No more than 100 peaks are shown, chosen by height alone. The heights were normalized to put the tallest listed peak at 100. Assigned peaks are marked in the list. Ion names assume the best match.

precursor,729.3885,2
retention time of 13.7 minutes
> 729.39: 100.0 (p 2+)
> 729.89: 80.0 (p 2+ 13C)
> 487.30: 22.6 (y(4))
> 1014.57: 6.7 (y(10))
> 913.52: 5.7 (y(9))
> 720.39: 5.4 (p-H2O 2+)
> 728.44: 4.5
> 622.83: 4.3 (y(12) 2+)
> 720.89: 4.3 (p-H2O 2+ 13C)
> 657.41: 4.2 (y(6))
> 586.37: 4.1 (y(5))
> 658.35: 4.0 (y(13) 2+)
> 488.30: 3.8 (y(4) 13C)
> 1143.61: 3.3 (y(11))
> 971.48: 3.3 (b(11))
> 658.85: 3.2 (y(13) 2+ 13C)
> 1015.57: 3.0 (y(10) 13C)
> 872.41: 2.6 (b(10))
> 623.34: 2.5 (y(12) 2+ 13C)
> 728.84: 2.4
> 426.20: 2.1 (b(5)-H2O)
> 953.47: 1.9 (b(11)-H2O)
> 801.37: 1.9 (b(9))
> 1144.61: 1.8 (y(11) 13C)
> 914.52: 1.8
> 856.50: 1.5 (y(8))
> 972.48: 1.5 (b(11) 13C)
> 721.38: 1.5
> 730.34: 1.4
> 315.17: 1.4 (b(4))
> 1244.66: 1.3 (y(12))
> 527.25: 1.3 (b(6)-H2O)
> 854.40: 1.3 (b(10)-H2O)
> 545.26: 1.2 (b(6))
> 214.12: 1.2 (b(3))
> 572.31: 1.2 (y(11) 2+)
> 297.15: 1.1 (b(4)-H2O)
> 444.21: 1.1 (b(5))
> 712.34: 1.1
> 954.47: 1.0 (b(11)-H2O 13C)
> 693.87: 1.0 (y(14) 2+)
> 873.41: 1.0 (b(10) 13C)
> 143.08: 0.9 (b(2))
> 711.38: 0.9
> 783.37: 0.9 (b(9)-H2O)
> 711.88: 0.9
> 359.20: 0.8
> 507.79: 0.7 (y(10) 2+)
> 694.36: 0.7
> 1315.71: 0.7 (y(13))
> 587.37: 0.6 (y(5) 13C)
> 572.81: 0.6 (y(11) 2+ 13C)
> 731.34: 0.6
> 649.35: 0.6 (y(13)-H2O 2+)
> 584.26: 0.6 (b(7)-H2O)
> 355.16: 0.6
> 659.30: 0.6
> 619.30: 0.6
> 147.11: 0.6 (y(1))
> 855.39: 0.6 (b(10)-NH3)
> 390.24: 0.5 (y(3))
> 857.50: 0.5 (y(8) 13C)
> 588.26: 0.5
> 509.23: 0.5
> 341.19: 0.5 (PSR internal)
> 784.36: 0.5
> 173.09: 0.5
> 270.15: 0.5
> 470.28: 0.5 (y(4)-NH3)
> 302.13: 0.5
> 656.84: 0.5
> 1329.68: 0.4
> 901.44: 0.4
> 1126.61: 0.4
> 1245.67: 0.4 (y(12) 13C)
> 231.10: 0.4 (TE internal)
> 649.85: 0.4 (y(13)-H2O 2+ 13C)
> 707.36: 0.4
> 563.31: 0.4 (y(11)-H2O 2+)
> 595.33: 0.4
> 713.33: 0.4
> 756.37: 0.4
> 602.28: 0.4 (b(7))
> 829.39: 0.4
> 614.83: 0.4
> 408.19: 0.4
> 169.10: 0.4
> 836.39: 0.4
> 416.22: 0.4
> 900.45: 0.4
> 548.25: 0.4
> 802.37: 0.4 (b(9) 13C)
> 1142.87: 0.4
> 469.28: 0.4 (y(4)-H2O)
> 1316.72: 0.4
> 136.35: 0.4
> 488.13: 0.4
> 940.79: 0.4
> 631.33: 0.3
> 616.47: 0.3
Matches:
- AAATETGQAAVPSRK: 0.99
Formula: C60H104N20O22
Theoretical neutral mass: 1456.7634 Da
Matched intensity: 91%
Backbone bonds with an ion: 12 of 14
Neutral mass: 1456.762 Da
Order not fixed by the main ion series: Q8-A9, S13-R14

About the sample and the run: Experimental condition: run type: standard. Fragmentation type: HCD. No biological sample was used; the peptides were synthesised.